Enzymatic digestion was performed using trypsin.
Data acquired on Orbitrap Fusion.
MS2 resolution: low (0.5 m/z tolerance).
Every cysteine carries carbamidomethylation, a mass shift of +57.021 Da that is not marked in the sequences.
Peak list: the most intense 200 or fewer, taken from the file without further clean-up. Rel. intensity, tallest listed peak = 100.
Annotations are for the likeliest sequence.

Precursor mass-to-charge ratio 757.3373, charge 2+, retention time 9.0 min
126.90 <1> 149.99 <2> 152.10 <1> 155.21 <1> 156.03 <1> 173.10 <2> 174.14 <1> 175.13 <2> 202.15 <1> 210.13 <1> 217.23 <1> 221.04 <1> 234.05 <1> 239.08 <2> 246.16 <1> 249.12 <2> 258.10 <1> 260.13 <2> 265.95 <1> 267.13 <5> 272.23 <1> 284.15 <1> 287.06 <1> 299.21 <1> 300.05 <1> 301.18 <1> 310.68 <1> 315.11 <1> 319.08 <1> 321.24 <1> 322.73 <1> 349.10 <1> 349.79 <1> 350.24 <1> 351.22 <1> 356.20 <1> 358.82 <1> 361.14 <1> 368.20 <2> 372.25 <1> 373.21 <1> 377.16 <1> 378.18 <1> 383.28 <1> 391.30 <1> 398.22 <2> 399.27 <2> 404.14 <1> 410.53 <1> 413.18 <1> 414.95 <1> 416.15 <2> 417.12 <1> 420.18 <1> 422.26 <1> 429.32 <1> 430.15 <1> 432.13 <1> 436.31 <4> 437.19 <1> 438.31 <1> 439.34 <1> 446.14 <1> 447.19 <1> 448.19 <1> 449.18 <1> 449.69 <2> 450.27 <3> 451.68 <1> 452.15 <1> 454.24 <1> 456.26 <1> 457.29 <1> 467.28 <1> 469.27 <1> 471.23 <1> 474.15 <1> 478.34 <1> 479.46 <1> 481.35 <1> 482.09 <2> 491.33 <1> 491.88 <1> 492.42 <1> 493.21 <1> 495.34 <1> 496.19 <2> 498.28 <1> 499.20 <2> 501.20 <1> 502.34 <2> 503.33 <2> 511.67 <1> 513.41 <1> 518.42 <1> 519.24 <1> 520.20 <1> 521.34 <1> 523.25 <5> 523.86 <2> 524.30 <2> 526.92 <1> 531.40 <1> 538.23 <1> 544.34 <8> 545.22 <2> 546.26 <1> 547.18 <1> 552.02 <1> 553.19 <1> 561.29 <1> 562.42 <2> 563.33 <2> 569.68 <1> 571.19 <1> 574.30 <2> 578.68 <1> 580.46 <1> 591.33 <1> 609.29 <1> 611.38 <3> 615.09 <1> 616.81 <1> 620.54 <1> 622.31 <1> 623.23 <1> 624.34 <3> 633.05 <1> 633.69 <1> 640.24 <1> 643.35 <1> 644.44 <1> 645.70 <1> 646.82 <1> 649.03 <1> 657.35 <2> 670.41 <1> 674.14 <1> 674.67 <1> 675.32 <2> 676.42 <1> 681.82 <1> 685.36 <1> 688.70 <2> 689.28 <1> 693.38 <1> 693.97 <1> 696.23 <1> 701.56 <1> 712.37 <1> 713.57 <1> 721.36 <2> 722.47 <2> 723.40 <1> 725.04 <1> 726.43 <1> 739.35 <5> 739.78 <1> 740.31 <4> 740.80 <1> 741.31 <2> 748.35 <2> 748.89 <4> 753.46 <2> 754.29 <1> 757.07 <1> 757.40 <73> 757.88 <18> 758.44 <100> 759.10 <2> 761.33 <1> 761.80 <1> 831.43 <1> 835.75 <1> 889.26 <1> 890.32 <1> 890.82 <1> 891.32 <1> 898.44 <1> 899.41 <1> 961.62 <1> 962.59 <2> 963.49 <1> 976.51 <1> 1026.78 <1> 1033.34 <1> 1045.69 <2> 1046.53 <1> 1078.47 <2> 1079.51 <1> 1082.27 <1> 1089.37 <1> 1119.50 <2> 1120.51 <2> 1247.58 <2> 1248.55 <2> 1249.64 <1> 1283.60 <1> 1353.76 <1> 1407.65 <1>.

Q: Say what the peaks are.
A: 175.13 -> y1, 436.31 -> y4, 622.31 -> y6, 1119.50 -> y11, 1247.58 -> y12, 267.13 -> b2, 624.34 -> b6, 761.33 -> b7, 1078.47 -> b10, 249.12 -> b2-H2O, 239.08 -> a2, 454.24 -> a4, 748.35 -> precursor-H2O++, 437.19 -> y4 M+1, 1079.51 -> b10 M+1, 1120.51 -> y11 M+1, 1248.55 -> y12 M+1

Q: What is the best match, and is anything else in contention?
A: HEQSAAHMADGFGR, 99%

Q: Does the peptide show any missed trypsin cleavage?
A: No, none.

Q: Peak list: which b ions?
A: b2, b6, b7 and b10.